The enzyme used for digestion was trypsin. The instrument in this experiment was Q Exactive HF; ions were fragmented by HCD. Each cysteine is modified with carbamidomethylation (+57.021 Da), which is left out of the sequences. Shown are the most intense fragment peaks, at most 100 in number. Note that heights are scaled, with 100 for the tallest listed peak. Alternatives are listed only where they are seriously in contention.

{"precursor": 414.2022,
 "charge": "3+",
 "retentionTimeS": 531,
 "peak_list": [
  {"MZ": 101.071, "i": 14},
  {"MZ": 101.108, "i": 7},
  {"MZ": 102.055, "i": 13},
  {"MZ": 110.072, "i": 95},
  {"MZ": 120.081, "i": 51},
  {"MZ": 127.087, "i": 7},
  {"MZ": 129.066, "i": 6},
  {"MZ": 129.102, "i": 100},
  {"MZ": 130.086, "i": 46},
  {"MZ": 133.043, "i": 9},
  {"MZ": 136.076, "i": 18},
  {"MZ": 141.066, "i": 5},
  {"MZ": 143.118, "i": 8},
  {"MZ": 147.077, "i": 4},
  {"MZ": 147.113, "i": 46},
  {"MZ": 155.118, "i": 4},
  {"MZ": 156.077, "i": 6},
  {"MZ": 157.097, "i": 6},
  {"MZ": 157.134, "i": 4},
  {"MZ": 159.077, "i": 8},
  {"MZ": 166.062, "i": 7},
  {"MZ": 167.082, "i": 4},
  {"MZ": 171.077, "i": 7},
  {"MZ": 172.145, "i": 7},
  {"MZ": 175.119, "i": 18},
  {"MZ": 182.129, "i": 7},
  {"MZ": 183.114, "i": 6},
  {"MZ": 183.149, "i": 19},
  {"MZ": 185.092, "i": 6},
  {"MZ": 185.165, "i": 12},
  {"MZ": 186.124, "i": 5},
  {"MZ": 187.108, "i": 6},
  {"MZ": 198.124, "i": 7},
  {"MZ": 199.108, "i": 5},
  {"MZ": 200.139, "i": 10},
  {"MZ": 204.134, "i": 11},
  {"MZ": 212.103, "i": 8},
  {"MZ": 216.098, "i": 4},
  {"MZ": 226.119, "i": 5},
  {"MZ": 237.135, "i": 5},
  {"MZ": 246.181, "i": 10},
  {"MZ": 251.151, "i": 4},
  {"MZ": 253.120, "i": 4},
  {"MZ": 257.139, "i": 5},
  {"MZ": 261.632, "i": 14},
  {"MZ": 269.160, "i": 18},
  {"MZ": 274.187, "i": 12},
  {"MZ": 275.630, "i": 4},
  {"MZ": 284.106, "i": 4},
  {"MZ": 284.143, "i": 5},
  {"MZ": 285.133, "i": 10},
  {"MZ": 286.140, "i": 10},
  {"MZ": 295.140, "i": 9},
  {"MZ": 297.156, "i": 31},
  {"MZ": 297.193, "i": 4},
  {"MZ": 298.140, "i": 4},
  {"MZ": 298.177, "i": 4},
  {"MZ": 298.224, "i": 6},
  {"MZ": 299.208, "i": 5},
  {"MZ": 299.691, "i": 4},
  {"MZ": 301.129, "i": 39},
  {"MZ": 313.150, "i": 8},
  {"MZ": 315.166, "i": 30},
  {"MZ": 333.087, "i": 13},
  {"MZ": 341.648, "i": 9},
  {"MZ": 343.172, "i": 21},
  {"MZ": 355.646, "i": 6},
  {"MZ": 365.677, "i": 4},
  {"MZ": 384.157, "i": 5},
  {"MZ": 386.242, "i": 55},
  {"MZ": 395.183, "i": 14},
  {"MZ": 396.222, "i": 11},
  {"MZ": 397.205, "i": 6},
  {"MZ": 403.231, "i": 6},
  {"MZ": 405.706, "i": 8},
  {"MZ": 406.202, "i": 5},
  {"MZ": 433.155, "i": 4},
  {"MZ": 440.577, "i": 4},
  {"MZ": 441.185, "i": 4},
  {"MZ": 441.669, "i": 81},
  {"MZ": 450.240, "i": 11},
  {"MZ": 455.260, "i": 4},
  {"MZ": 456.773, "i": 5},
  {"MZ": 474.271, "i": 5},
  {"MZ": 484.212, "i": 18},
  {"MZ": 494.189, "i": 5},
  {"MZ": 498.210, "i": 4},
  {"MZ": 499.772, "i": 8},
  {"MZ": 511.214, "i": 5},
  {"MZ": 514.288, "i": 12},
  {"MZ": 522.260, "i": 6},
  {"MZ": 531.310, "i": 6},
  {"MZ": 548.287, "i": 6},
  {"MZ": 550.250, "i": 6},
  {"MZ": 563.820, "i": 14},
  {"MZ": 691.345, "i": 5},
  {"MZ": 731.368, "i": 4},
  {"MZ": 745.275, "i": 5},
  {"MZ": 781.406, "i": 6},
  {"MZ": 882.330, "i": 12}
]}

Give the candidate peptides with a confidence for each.
HFQHCGDIVK
How sure: 0.99

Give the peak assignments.
147.113 [y1 +K], 246.181 [y2 +V], 531.310 [y5 +GDI], 691.345 [y6 +C], 285.133 [b2 +HF], 550.250 [b4 +QH], 275.630 [b4++], 355.646 [b5++ +C], 384.157 [b6++ +G], 882.330 [b7 +D], 441.669 [b7++], 498.210 [b8++ +I], 129.102 [y1-H2O], 130.086 [y1-NH3], 514.288 [y5-NH3], 395.183 [b3-H2O], 433.155 [b7-NH3++], 257.139 [a2], 522.260 [a4], 286.140 [int GDI], 333.087 [int CGD], 101.071 [imm Q], 101.108 [imm K], 110.072 [imm H], 120.081 [imm F], 133.043 [imm C(cam)]

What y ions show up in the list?
y1, y2, y5 and y6.

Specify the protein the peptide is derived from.
Nucleolar protein 13 (NOP13, P53883), residues 258 to 267.

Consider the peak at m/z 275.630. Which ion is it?
At m/z 275.630: b4++, corresponding to the first 4 residues (HFQH), charge 2+.